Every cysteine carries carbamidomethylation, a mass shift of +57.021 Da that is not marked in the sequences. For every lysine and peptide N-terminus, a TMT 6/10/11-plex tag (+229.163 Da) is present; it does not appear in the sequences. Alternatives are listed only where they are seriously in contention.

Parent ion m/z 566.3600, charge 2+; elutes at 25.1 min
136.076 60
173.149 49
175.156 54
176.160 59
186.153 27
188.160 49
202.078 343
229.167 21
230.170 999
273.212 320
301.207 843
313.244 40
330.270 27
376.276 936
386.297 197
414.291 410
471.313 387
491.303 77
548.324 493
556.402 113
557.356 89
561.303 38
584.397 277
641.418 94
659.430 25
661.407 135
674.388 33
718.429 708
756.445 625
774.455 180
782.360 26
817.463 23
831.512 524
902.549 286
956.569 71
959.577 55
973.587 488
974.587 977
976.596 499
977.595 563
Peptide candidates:
1) AIGIGDK | very strong
Modified residues: only the fixed ones; Chemical formula: C45[13C]8H92N10[15N]2O14; Precursor error: -0.9 ppm; Share of listed intensity explained: 64%; Backbone bonds with an ion: 6 of 6; Precursor neutral mass: 1130.705 Da; Stretches of unproven order: none
Assigned peaks: intact tag (230.170), a1 (273.212), b1 (301.207), y1 (376.276), a2 (386.297), b2 (414.291), b3 (471.313), y2 (491.303), y3 (548.324), a4 (556.402), precursor-H2O++ (557.356), b4 (584.397), b5 (641.418), y4 (661.407), y5 (718.429), b6 (756.445), y6 (831.512)

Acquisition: The sample was prepared from Chryseobacterium sp. P567. Digestion: trypsin. The mass spectrometer used was Orbitrap Exploris 480, with HCD as the fragmentation method.